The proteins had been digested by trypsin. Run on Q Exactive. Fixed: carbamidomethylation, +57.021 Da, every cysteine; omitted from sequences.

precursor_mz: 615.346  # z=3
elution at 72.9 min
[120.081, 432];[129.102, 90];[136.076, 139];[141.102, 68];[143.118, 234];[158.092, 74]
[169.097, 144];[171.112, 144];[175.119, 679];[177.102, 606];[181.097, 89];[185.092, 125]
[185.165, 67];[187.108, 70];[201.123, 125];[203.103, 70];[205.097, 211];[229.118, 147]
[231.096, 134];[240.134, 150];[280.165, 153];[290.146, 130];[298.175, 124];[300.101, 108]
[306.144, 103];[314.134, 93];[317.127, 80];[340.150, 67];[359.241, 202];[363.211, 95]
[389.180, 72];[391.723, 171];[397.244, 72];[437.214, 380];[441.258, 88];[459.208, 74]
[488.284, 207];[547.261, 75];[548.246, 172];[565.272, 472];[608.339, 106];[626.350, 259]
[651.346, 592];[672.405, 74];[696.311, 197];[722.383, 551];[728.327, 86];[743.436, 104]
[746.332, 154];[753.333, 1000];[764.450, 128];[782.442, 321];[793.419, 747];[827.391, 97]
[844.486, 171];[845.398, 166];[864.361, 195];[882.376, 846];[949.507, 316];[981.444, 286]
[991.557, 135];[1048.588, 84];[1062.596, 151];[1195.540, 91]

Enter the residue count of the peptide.
The peptide has 19 residues.

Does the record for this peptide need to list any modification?
No modification to report.

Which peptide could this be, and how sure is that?
AVPTVVTGAVGVAAYEALR
Chance of being right: 99%

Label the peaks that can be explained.
136.076 -> imm. Y | 143.118 -> a2 | 158.092 -> y1-NH3 | 171.112 -> b2 | 175.119 -> y1 | 280.165 -> internal VPT-H2O | 298.175 -> internal VPT | 306.144 -> internal AAY | 359.241 -> y3 | 397.244 -> internal VPTV | 488.284 -> y4 | 651.346 -> y5 | 722.383 -> y6 | 793.419 -> y7 | 949.507 -> y9 | 1048.588 -> y10

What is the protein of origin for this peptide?
Uncharacterized protein Rv0968 (Rv0968, P9WKL9), residues 10 to 28.